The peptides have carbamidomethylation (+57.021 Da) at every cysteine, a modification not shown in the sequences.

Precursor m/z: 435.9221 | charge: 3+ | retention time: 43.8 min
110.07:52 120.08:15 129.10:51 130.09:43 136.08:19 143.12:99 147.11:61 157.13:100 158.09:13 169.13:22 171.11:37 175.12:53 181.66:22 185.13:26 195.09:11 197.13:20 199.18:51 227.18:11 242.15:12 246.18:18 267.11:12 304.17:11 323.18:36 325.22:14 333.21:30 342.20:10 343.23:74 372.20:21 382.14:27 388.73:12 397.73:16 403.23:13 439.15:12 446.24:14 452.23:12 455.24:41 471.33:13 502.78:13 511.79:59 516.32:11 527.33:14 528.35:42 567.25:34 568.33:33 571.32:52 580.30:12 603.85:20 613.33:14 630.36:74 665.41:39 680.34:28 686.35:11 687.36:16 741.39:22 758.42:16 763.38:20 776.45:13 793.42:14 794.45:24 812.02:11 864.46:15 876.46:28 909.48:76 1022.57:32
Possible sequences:
1. VALLDEHGKPVK [0.99]
Mods: none | Matched intensity: 71% | Bond coverage: 11 of 11 | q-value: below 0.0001 | Protein match: Medium/long-chain-fatty-acid--CoA ligase FadD8 (fadD8, O06417) | Residues: 390-401
Matched peaks:
110.07: H immonium
129.10: y1-H2O
130.09: y1-NH3
143.12: a2
147.11: y1
157.13: internal AL-CO
169.13: internal PV-CO
171.11: b2
185.13: internal AL
195.09: internal HG
197.13: internal PV
199.18: internal LL-CO
227.18: internal LL
246.18: y2
267.11: internal EH
323.18: internal HGK
325.22: y3-H2O
333.21: y6^2+
342.20: internal LLD
343.23: y3
382.14: internal DEH
388.73: y7-H2O^2+
397.73: y7^2+
446.24: y8-H2O^2+
452.23: internal EHGK
455.24: y8^2+
471.33: y4
502.78: y9-H2O^2+
511.79: y9^2+
528.35: y5
568.33: y10^2+
571.32: b11-H2O^2+
603.85: y11^2+
665.41: y6
776.45: y7-H2O
794.45: y7
909.48: y8
1022.57: y9
Apparently also in the isolation window: LQNLVER [z=2] - y1 175.12, b2 242.15, y2 304.17, y3 403.23, y4 516.32, y5 630.36, y6 758.42

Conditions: The sample originates from Mycobacterium tuberculosis H37Rv. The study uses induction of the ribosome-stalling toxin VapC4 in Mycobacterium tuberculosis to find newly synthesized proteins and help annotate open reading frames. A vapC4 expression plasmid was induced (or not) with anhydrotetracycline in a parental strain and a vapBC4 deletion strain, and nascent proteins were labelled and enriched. Proteins were subjected to digestion with trypsin. Tandem mass spectra were obtained on Orbitrap Eclipse.